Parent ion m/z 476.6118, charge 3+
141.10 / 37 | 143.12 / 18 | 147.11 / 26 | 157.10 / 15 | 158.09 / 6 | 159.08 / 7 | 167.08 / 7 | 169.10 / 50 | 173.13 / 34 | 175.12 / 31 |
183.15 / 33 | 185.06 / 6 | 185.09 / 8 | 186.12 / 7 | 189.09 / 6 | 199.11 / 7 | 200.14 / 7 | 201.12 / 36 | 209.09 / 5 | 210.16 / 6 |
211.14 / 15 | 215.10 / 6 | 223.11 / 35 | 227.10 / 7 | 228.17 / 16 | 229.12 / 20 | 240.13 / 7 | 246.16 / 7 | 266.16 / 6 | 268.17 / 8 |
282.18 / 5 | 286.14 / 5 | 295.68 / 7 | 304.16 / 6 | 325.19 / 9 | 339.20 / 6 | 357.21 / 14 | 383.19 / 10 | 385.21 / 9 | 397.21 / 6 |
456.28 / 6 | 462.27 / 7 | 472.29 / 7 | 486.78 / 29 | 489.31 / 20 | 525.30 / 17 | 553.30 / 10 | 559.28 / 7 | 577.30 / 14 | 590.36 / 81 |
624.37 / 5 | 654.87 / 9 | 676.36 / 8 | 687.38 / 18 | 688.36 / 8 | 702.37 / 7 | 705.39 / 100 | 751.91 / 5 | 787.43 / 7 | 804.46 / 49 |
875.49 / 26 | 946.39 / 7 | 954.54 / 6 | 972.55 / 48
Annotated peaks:
y6	705.39
y5	590.36
int PA	169.10
y7	804.46
y9	972.55
int PA-CO	141.10
int VE-CO	201.12
y9(2+)	486.78
y8	875.49
y1	147.11
int VE	229.12
y4	489.31
y6-H2O	687.38
b2	228.17
b2-NH3	211.14
int KVE	357.21
int PAVD	383.19
y6-NH3	688.36
b5-H2O(2+)	268.17
y4-NH3	472.29
y7-NH3	787.43
y5(2+)	295.68
int EP-CO	199.11
int EP	227.10
y9-H2O	954.54
b2-H2O	210.16
int VD	215.10
b4	456.28
int VEPA	397.21
int KVE-H2O	339.20
int TS	189.09
b6	624.37
int AVD	286.14
int EP-H2O	209.09
Suggested sequence: VKVEPAVDTSRVK 95%
Precursor mass error: -0.6 ppm | Cleavages seen: 8 of 12 | Protein: Filamin B (FLNB, A0A5F5PVA4) | Protein positions: 1220-1232 | Organism: Equus caballus | Precursor neutral mass: 1426.814 Da

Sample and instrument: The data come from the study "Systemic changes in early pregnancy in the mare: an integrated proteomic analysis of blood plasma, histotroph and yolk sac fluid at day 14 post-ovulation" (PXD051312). Organism of origin: Equus caballus. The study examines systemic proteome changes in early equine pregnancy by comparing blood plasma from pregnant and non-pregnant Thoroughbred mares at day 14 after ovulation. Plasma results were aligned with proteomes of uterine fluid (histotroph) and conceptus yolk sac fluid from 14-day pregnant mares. The peptides come from proteins digested with trypsin. Which fragmentation method? HCD.